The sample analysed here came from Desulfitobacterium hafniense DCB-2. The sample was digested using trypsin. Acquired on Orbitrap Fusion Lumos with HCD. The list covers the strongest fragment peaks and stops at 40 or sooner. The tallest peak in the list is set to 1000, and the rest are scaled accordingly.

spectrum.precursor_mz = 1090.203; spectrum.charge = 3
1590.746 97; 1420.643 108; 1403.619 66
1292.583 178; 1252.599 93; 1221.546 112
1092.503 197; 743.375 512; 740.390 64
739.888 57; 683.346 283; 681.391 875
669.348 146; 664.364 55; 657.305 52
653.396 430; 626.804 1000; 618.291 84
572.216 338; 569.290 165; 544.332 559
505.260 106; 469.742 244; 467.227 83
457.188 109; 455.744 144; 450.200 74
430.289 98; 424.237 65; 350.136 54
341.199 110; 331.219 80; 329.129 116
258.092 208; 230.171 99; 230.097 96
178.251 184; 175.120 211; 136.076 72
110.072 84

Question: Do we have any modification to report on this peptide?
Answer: Affirmative: a TMT 6/10/11-plex tag on the N-terminus and carbamidomethylation on C6.

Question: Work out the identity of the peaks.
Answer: 110.072 = H immonium, 136.076 = Y immonium, 175.120 = y1, 230.097 = int(PC[+57.0215]-CO), 230.171 = tag ion, 258.092 = int(PC[+57.0215]), 329.129 = int(PC[+57.0215]A), 331.219 = b1, 341.199 = b4(2+), 350.136 = int(SFD), 430.289 = b2, 450.200 = y3-NH3, 457.188 = int(PC[+57.0215]AQ), 467.227 = y3, 469.742 = b6(2+), 505.260 = b7(2+), 544.332 = b3, 569.290 = b8(2+), 572.216 = int(PC[+57.0215]AQD), 618.291 = b9-NH3(2+), 626.804 = b9(2+), 653.396 = a4, 664.364 = b4-NH3, 681.391 = b4, 683.346 = b10(2+), 739.888 = b11(2+), 740.390 = b11(2+) isotope, 743.375 = y5, 1092.503 = y8, 1221.546 = y9, 1252.599 = b9, 1292.583 = y10, 1403.619 = y11-NH3, 1420.643 = y11, 1590.746 = y13

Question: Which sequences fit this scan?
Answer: [+229.1629]-TVNHPC[+57.0215]AQDLLAEGLQAESFDYLYER
Estimated confidence: 0.99

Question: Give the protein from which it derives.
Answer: MazG family protein (Dhaf_0134, B8FZC0), residues 36 to 61.

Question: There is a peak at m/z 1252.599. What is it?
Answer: m/z 1252.599 is assigned as b9, that is, the first 9 residues (TVNHPCAQD), charge 1+.

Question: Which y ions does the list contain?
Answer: y1, y3, y5, y8, y9, y10, y11 and y13.